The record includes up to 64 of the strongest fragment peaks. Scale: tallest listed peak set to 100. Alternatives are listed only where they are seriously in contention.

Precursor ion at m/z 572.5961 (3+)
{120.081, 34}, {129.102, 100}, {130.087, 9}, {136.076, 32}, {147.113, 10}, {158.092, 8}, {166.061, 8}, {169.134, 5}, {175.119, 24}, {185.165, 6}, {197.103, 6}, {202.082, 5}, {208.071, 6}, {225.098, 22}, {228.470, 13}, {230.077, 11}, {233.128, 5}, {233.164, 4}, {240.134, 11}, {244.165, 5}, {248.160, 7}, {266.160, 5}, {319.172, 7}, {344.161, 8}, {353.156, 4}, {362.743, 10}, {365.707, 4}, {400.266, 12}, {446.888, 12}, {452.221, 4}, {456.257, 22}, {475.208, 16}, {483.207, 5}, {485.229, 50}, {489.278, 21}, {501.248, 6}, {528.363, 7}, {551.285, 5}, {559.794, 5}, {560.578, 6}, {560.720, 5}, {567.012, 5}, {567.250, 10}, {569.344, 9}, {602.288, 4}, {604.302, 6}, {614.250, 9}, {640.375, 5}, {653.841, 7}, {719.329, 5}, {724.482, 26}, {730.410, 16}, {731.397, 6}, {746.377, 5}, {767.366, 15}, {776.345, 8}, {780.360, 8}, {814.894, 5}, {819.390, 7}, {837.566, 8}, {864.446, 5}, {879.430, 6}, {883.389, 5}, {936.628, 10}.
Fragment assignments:
175.119,y1
319.172,y3
489.278,y5
604.302,y6
767.366,y7
446.888,y12^3
485.229,y13^3
475.208,b8^2
614.250,b10^2
158.092,y1-NH3
776.345,y14-NH3^2
120.081,Imm-F
136.076,Imm-Y
First choice: FDDRGRSDYDGIGSR
Estimated probability: 0.90
Mods: none
Chemical formula: C70H106N24O27
Calculated monoisotopic mass: 1714.7659 Da
Precursor error: +0.3 ppm
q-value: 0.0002
Protein's organism: Homo sapiens
Probably mixed in: NDVTNHVVLPVKPKR (3+), giving b2 230.077, y3 400.266, y4 528.363, y6 724.482, b7 780.360, y7 837.566, b8 879.430, y8 936.628

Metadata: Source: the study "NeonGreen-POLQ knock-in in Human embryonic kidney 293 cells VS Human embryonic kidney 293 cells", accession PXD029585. The sample originates from Homo sapiens. Nuclear extracts (5 mg) immunoprecipitated with mNeonGreen-Trap magnetic agarose beads, on-bead trypsin/LysC digestion, C18 StageTip desalting; label-free nanoLC-MS/MS on Orbitrap Exploris 480. Conditions of this sample: strain: HEK-293T; material: nuclear extract; extract: mNeonGreen-Trap immunoprecipitation. Proteins were cut into peptides with trypsin. Mass spectrometer: Orbitrap Exploris 480. Fragmentation method: HCD.